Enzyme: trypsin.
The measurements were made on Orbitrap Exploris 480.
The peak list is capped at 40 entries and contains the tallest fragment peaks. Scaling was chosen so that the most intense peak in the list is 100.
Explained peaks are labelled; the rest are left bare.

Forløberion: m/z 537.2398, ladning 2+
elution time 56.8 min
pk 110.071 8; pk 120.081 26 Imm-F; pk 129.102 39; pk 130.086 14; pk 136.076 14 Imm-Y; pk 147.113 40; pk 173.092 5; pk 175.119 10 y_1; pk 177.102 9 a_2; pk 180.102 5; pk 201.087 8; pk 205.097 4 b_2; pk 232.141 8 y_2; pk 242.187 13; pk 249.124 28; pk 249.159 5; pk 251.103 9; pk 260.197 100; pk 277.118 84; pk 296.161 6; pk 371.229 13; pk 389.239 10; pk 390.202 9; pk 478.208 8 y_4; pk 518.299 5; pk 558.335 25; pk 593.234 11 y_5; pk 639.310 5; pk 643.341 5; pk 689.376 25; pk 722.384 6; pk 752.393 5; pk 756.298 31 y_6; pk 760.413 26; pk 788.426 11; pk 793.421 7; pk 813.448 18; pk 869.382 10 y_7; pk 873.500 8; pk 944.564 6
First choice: GFIYDMDGR
Confidence in the match: 95%
Molecular formula: C47H68N12O15S | Calculated mass: 1072.4648 Da | Matched intensity: 19% | Backbone bonds with an ion: 6 of 8 | Specificity: one end was not made by the enzyme | Order taken from the database: G1-F2, M6-D7